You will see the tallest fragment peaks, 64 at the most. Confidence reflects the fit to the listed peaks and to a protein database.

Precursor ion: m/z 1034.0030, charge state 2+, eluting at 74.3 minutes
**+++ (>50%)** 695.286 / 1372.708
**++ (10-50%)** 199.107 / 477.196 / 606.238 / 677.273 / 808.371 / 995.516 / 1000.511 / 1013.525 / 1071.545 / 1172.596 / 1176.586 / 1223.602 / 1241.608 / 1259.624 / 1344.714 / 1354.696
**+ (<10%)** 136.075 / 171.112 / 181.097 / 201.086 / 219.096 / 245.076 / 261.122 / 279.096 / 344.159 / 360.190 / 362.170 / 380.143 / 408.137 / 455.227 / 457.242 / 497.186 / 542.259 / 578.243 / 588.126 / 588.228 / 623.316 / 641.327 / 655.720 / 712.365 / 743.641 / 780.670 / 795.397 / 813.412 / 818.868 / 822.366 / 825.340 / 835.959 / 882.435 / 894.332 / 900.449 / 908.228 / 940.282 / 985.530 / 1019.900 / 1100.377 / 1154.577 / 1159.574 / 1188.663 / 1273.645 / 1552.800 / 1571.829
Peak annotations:
1372.708,b13+
695.286,y6+
477.196,internal PTYD
1354.696,b13-H2O+
1071.545,b10+
1241.608,b12-H2O+
606.238,internal PTYDE
1259.624,b12+
1000.511,b9+
1172.596,b11+
808.371,y7+
199.107,internal PT
1344.714,a13+
677.273,y6-H2O+
136.075,immonium Y
201.086,y2-H2O+
641.327,internal PPPYSV
344.159,internal PTY-H2O
181.097,internal PT-H2O
497.186,y4+
455.227,internal PPPY
245.076,internal DE
408.137,internal YDE
1552.800,b15-H2O+
279.096,internal YD
261.122,b2+
362.170,internal PTY
360.190,b3+
1154.577,b11-H2O+
542.259,internal PPPYS
380.143,internal TYD
219.096,y2+
457.242,b4+
171.112,internal VA
Call: YPVPPPYSVATSLPTYDEA
Estimated probability: 99%
Molecular formula: C97H139N19O31; Calculated mass: 2065.9884 Da; Explained intensity: 75%; Backbone bonds with an ion: 10 of 18; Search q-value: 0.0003

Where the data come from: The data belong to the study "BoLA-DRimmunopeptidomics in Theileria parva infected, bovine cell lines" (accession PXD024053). Source species: Bos taurus. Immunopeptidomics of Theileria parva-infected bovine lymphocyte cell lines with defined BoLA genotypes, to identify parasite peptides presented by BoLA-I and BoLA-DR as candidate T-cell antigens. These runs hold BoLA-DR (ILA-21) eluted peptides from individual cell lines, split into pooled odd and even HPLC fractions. These are peptides measured without any protease digest.